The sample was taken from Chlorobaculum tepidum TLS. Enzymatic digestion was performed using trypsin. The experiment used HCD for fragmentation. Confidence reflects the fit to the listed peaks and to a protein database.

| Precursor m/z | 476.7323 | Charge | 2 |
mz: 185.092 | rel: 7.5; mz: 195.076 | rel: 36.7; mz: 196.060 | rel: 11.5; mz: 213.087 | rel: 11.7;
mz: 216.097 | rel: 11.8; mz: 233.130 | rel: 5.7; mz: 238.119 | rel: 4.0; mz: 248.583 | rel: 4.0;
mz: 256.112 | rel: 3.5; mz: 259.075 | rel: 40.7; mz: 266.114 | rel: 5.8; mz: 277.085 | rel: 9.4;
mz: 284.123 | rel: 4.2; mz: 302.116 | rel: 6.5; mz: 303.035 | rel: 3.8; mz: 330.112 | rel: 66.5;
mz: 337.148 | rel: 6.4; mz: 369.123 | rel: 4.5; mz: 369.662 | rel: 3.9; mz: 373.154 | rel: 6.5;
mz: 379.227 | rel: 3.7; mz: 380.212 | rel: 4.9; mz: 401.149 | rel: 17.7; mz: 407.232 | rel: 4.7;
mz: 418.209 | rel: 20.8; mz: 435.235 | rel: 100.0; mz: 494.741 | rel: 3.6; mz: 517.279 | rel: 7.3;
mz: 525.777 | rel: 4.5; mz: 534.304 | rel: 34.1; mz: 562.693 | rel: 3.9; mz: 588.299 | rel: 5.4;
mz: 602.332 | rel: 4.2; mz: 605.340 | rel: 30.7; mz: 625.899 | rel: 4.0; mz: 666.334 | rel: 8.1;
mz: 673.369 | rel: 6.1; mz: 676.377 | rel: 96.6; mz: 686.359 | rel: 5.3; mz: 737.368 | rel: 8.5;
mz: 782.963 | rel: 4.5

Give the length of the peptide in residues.
8 residues long.

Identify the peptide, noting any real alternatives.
{"EM(ox)AAVPYR": 0.99}

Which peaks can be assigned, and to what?
435.235,y3
676.377,y6
330.112,b3-H2O
259.075,b2-H2O
534.304,y4
605.340,y5
418.209,y3-NH3
401.149,b4-H2O
213.087,b2-CH4SO
277.085,b2
517.279,y4-NH3
284.123,b3-CH4SO

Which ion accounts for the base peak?
The m/z 435.235 peak is y3, meaning the last 3 residues (PYR), charge 1+.

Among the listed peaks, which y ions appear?
y3, y4, y5 and y6.

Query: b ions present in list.
b2.